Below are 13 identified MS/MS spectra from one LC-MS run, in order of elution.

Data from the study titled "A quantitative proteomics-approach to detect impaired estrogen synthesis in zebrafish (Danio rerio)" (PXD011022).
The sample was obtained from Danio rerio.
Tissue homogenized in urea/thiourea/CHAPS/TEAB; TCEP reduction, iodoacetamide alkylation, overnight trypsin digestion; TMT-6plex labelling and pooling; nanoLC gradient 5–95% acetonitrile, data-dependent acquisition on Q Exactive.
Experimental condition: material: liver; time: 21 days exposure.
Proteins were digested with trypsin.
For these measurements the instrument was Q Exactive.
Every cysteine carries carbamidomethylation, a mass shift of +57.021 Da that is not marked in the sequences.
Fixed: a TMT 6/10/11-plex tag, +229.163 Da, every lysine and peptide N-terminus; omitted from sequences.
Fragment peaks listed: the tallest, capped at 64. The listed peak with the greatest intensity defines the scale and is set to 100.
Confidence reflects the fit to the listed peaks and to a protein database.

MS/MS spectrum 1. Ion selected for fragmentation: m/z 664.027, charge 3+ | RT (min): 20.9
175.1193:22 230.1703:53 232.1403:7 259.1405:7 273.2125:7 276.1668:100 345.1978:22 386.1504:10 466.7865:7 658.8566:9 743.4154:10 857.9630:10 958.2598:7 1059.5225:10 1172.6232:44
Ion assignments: y1 (175.1193) | y2 (276.1668) | y9 (1059.5225) | b1 (345.1978) | b8++ (658.8566) | b12++ (857.9630) | y2-NH3 (259.1405) | internal-PCQ (386.1504) | tag ion (230.1703)
Peptide call: DAASKPCQIVADTR [0.90]
Formula: C78[13C]8H146N22[15N]2O27S | Calculated monoisotopic mass: 1989.0719 Da | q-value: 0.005 | Protein's organism: Danio rerio

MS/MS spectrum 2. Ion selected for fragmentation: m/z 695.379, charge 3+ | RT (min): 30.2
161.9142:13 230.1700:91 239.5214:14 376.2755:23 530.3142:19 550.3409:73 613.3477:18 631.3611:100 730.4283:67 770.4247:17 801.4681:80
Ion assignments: y1 (376.2755) | y3 (550.3409) | y5 (770.4247) | b3 (530.3142) | b4 (631.3611) | b5 (730.4283) | b6 (801.4681) | b4-H2O (613.3477) | tag ion (230.1700)
Peptide call: SVNTVALPSDTGYSSK [0.90]
Formula: C85[13C]8H152N20[15N]2O31 | Calculated monoisotopic mass: 2083.1203 Da | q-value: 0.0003 | Protein's organism: Danio rerio

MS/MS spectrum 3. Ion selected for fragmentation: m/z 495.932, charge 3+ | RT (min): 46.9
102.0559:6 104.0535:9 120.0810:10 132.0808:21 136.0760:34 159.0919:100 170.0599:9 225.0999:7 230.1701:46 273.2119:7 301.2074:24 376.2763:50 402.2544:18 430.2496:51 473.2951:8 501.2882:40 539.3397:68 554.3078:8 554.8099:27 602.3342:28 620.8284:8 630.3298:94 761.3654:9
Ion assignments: y1 (376.2763) | y2 (539.3397) | b1 (301.2074) | b2 (430.2496) | b3 (501.2882) | b4 (630.3298) | b5 (761.3654) | a1 (273.2119) | a2 (402.2544) | a3 (473.2951) | a4 (602.3342) | imm E (102.0559) | imm M (104.0535) | imm Y (136.0760) | imm W (159.0919) | tag ion (230.1701)
Peptide call: AEAEMWYK [0.99]
Formula: C63[13C]8H106N12[15N]2O18S | Calculated monoisotopic mass: 1484.7739 Da | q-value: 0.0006 | Protein's organism: Danio rerio

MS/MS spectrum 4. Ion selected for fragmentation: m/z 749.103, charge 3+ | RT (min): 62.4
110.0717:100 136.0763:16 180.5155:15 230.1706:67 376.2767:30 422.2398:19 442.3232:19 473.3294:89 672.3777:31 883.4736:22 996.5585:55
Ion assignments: y1 (376.2767) | y2 (473.3294) | b4 (672.3777) | b6 (883.4736) | b7 (996.5585) | imm H (110.0717) | tag ion (230.1706)
Peptide call: VVEDPNLHLLGADGLPK [0.90]
Formula: C96[13C]8H171N23[15N]2O29 | Calculated monoisotopic mass: 2244.2884 Da | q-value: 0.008 | Protein's organism: Danio rerio

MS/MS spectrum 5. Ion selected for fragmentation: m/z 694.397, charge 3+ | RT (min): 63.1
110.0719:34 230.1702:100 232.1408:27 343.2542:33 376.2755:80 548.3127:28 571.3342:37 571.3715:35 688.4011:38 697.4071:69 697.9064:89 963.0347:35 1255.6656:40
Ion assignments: y2 (232.1408) | y6 (688.4011) | y11 (1255.6656) | b1 (343.2542) | b3 (571.3715) | b10++ (697.4071) | tag ion (230.1702) | b10++ isotope (697.9064)
Peptide call: LVEVRPQINDLLTEGR [0.90]
Formula: C88[13C]4H158N25[15N]O28 | Calculated monoisotopic mass: 2080.1843 Da | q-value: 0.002 | Protein's organism: Danio rerio

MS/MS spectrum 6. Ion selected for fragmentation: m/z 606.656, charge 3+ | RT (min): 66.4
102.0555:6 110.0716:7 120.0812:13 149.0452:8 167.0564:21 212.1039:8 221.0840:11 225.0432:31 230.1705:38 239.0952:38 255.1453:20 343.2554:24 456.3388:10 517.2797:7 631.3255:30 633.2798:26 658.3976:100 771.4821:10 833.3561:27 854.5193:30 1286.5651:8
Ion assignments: y5 (633.2798) | y7 (833.3561) | b1 (343.2554) | b2 (456.3388) | b4 (658.3976) | b5 (771.4821) | y2-NH3 (255.1453) | b6-H2O (854.5193) | imm E (102.0555) | tag ion (230.1705)
Peptide call: LLSDITIAESNCPR [0.90]
Formula: C74[13C]4H133N20[15N]O26S | Calculated monoisotopic mass: 1816.9556 Da | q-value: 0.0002 | Protein's organism: Danio rerio

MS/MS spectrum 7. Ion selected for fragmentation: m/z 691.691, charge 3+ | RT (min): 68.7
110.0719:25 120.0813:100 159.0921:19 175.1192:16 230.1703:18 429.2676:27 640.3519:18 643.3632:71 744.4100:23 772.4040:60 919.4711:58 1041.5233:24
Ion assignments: y1 (175.1192) | y5 (640.3519) | y8 (1041.5233) | b2 (429.2676) | b4 (643.3632) | b5 (772.4040) | b6 (919.4711) | a5 (744.4100) | imm H (110.0719) | imm F (120.0813) | imm W (159.0921) | tag ion (230.1703)
Peptide call: AQVDEFLSWQHTNIR [0.99]
Formula: C90[13C]4H142N25[15N]O27 | Calculated monoisotopic mass: 2072.0642 Da | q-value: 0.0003 | Protein's organism: Danio rerio

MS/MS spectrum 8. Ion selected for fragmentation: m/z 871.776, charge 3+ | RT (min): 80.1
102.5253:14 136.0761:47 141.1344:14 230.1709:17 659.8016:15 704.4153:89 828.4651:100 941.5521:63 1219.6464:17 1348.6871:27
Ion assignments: y5 (704.4153) | b5 (828.4651) | b6 (941.5521) | b8 (1219.6464) | b9 (1348.6871) | imm Y (136.0761) | tag ion (230.1709)
Peptide call: IQLDELYDEVSSSNSPGSSK [0.90]
Formula: C106[13C]8H183N25[15N]2O42 | Calculated monoisotopic mass: 2612.3223 Da | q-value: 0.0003 | Protein's organism: Danio rerio

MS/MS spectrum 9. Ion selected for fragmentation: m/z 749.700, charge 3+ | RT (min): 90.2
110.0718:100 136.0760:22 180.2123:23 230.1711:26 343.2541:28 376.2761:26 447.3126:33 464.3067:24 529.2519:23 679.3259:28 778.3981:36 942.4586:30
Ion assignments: y1 (376.2761) | y2 (447.3126) | b4 (679.3259) | b5 (778.3981) | imm H (110.0718) | imm Y (136.0760) | tag ion (230.1711)
Peptide call: YDGNVYEHMFEWAK [0.90]
Formula: C99[13C]8H149N21[15N]2O28S | Calculated monoisotopic mass: 2246.0872 Da | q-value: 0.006 | Protein's organism: Danio rerio

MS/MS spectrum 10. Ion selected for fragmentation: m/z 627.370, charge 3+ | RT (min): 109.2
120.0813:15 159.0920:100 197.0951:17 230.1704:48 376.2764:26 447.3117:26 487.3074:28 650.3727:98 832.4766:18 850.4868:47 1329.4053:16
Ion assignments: y1 (376.2764) | y2 (447.3117) | b3 (487.3074) | b4 (650.3727) | b6 (850.4868) | b6-H2O (832.4766) | imm W (159.0920) | tag ion (230.1704)
Peptide call: VSAYISWINGIAK [0.90]
Formula: C83[13C]8H144N18[15N]2O22 | Calculated monoisotopic mass: 1879.0973 Da | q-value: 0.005 | Protein's organism: Danio rerio

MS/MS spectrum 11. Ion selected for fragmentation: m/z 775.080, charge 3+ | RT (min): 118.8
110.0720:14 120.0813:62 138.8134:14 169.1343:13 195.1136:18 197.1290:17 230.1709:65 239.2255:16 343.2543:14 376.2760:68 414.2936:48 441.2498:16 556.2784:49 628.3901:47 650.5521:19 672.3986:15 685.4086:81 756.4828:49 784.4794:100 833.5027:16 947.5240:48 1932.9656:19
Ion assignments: y1 (376.2760) | b1 (343.2543) | b2 (414.2936) | b4 (628.3901) | b5 (685.4086) | b6 (784.4794) | a6 (756.4828) | internal-VP-CO (169.1343) | internal-PP (195.1136) | internal-VP (197.1290) | internal-PPVF (441.2498) | internal-PPVFD (556.2784) | imm F (120.0813) | tag ion (230.1709)
Peptide call: IAVDGVPPVFDMMMSQK [0.90]
Formula: C98[13C]8H173N21[15N]2O28S3 | Calculated monoisotopic mass: 2322.2192 Da | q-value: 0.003 | Protein's organism: Danio rerio

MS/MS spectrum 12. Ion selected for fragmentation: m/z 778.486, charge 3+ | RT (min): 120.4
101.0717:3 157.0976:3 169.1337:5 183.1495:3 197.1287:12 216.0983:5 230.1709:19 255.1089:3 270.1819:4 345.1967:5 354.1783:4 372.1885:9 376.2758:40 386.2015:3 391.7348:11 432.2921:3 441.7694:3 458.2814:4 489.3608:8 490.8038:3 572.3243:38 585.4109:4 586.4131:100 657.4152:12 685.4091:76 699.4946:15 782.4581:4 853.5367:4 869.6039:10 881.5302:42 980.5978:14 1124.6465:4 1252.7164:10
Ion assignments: y1 (376.2758) | y2 (489.3608) | y3 (586.4131) | y4 (699.4946) | y6 (869.6039) | b1 (345.1967) | b2 (458.2814) | b3 (572.3243) | b4 (685.4091) | b5 (782.4581) | b6 (881.5302) | b7 (980.5978) | b9 (1124.6465) | b10 (1252.7164) | a4 (657.4152) | a6 (853.5367) | internal-VG (157.0976) | internal-PV-CO (169.1337) | internal-PV (197.1287) | internal-SQ (216.0983) | internal-IVG (270.1819) | internal-VGSQ (372.1885) | internal-GSQI (386.2015) | imm Q (101.0717) | tag ion (230.1709)
Peptide call: DLNLPVVGSQIVGLIPLK [0.99]
Formula: C103[13C]8H191N23[15N]2O28 | Calculated monoisotopic mass: 2332.4499 Da | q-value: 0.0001 | Protein's organism: Danio rerio

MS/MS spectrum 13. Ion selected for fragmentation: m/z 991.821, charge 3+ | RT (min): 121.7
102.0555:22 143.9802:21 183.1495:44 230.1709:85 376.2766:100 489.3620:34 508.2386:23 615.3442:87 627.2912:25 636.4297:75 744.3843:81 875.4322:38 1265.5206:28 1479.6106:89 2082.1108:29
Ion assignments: y1 (376.2766) | y2 (489.3620) | y3 (636.4297) | b4 (615.3442) | b5 (744.3843) | b6 (875.4322) | b11 (1479.6106) | imm E (102.0555) | tag ion (230.1709)
Peptide call: AWGAEMNCDTNPLEAGLDYFIK [0.90]
Formula: C127[13C]8H203N29[15N]2O40S2 | Calculated monoisotopic mass: 2972.4454 Da | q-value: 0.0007 | Protein's organism: Danio rerio